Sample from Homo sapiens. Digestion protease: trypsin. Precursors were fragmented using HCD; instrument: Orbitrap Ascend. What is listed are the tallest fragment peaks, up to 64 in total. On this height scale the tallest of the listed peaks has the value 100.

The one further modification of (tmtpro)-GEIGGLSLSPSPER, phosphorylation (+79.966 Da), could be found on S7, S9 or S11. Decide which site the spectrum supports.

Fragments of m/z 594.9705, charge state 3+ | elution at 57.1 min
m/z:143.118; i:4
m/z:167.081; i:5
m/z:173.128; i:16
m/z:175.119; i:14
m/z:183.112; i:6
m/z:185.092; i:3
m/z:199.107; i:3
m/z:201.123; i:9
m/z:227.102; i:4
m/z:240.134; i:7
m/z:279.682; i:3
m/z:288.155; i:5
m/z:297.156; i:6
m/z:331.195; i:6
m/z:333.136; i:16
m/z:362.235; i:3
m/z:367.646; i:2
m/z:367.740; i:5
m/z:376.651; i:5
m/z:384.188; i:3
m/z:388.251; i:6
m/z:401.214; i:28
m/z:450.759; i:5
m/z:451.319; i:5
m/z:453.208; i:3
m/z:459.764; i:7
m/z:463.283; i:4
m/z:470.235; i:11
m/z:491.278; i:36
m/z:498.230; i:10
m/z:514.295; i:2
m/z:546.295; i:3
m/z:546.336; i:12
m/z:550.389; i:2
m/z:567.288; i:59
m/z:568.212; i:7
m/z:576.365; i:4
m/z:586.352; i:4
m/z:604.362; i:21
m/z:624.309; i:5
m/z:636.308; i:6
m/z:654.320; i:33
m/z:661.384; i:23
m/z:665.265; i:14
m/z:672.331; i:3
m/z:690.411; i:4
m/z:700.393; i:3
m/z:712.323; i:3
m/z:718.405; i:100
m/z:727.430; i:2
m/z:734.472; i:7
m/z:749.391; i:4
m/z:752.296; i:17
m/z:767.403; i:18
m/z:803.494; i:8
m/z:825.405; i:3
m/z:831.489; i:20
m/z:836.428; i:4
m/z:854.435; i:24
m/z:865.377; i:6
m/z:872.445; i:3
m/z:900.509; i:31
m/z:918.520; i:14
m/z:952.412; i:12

The modification is placed on S11, which gives (tmtpro)-GEIGGLSLSPS(ph)PER. What is seen for y5++ at 333.136, y4 at 568.212 and y5 at 665.265 fits S11 and does not fit S9. Modification at S11 explains y5++ at 333.136, y6 at 752.296 and b7 at 918.520; modification at S7 does not.

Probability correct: 0.99
Interpreted peaks:
718.405 b5
567.288 y5-H3PO4
491.278 b2
654.320 y6-H3PO4
900.509 b7-H2O
401.214 y3
854.435 y8-H3PO4
661.384 b4
604.362 b3
831.489 b6
767.403 y7-H3PO4
752.296 y6
333.136 y5++
173.128 LS-CO internal
918.520 b7
665.265 y5
175.119 y1
952.412 y8
470.235 y4-H3PO4
201.123 LS internal
803.494 a6
568.212 y4
183.112 LS-H2O internal
865.377 y7
167.081 SP-H2O internal
288.155 SLS internal
376.651 y6++
227.102 PE internal
586.352 b3-H2O
463.283 a2
690.411 a5
576.365 a3
362.235 b1
199.107 PE-CO internal
700.393 b5-H2O
185.092 SP internal
384.188 y3-NH3
367.646 y6-H2O++